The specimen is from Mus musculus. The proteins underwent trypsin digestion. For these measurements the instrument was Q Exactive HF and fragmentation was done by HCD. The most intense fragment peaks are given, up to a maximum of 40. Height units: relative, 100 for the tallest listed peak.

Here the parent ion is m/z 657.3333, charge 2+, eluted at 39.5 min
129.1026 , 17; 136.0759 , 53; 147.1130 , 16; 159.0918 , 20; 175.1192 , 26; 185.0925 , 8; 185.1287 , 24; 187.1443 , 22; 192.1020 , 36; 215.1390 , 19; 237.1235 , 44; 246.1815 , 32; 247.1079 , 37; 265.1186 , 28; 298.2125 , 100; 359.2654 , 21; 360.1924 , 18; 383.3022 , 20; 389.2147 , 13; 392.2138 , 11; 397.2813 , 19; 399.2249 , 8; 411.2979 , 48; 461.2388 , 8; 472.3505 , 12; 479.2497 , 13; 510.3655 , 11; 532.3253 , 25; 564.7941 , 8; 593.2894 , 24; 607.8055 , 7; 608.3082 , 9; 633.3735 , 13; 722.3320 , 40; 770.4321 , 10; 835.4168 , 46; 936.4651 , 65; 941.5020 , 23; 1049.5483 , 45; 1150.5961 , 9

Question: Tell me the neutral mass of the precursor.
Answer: With 1.00728 as the proton mass, (m/z − 1.00728) × 2 = 1312.652 Da.

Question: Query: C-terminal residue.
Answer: K, lysine.

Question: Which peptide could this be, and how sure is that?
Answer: YTLTLENSSGTK - 0.99

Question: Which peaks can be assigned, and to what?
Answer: y1-H2O = 129.1026, immonium Y = 136.0759, y1 = 147.1130, internal TL-CO = 187.1443, internal TL = 215.1390, a2 = 237.1235, b2-H2O = 247.1079, b2 = 265.1186, b3-H2O = 360.1924, y4 = 392.2138, b4-H2O = 461.2388, b4 = 479.2497, y6 = 593.2894, y7 = 722.3320, b7 = 835.4168, y9 = 936.4651, y10 = 1049.5483, y11 = 1150.5961